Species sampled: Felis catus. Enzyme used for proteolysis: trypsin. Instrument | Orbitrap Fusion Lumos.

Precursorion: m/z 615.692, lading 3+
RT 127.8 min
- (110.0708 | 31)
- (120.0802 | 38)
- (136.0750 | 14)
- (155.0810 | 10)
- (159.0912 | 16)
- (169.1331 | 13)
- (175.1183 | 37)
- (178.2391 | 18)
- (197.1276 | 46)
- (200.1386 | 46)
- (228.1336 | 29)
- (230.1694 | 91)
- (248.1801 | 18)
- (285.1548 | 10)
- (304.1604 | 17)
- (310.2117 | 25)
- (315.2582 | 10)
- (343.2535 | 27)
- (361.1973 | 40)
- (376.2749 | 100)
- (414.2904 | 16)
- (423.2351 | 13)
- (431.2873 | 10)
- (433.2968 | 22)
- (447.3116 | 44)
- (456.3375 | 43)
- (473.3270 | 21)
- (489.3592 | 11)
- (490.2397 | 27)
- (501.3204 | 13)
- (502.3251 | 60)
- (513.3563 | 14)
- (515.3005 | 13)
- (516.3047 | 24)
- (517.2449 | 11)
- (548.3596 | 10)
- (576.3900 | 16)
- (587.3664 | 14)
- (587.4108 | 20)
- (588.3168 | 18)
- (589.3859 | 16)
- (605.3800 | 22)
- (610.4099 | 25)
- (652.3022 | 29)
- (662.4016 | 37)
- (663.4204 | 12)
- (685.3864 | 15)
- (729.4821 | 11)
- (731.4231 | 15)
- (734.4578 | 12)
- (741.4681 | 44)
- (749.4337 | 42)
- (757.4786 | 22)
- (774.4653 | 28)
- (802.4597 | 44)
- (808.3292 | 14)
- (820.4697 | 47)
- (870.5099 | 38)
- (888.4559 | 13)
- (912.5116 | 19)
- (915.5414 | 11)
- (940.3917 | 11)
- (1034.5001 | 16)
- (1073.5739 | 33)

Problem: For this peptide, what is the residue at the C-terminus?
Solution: Lysine (K).

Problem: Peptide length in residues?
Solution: Residue count: 17.

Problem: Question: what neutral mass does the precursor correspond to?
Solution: Result 1844.054 Da; calc: (m/z − 1.00728) × 3.

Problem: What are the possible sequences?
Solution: NLTSVGLNLIASGGTAK[TMT6plex] - firm, 99%

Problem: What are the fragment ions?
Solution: 376.2749 [y1], 447.3116 [y2], 548.3596 [y3], 605.3800 [y4], 662.4016 [y5], 749.4337 [y6], 820.4697 [y7], 228.1336 [b2], 685.3864 [b7], 912.5116 [b9], 587.3664 [y4-H2O], 731.4231 [y6-H2O], 802.4597 [y7-H2O], 915.5414 [y8-H2O], 200.1386 [a2], 285.1548 [GLN internal], 230.1694 [tag ion]